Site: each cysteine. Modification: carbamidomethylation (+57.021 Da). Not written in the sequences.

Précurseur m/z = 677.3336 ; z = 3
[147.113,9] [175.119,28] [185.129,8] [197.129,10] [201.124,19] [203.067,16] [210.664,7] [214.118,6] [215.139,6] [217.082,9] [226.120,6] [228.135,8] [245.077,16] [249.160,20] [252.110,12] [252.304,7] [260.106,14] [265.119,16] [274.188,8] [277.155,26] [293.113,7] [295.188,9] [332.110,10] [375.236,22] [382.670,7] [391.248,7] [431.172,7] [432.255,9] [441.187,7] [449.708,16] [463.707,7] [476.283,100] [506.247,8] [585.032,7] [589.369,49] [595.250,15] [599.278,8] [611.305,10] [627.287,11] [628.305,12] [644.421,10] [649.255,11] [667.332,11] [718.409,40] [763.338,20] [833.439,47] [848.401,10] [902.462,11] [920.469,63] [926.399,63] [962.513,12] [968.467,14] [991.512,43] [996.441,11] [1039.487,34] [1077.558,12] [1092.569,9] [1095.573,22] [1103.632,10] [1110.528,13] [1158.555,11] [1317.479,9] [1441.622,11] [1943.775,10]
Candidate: VNDEHPAYLASDEITTVR (confidence 0.99)
Modifications: none | Theoretical neutral mass: 2028.9752 Da | Precursor mass error: +1.8 ppm | Share of listed intensity explained: 68% | Neutral mass: 2028.979 Da | Order taken from the database: V1-N2, D3-H5, P6-A7
Peak assignments:
| m/z | ion |
|---|---|
| 175.119 | y1 |
| 274.188 | y2 |
| 375.236 | y3 |
| 476.283 | y4 |
| 589.369 | y5 |
| 295.188 | y5++ |
| 718.409 | y6 |
| 833.439 | y7 |
| 920.469 | y8 |
| 991.512 | y9 |
| 214.118 | b2 |
| 595.250 | b5 |
| 763.338 | b7 |
| 926.399 | b8 |
| 463.707 | b8++ |
| 1039.487 | b9 |
| 1110.528 | b10 |
| 599.278 | b11++ |
| 1441.622 | b13 |
| 902.462 | y8-H2O |
| 185.129 | int(LA) |
| 197.129 | int(IT-H2O) |
| 201.124 | int(TV) |
| 203.067 | int(SD) |
| 215.139 | int(IT) |
| 217.082 | int(DE-CO) |
| 245.077 | int(DE) |
| 249.160 | int(YL-CO) |
| 277.155 | int(YL) |
| 332.110 | int(SDE) |

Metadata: The sample was obtained from Mus musculus. Experimental condition: material: brain tryptic digest; dose: 100 ng peptide injected. Digestion of the proteins employed trypsin. Setup: Q Exactive, HCD.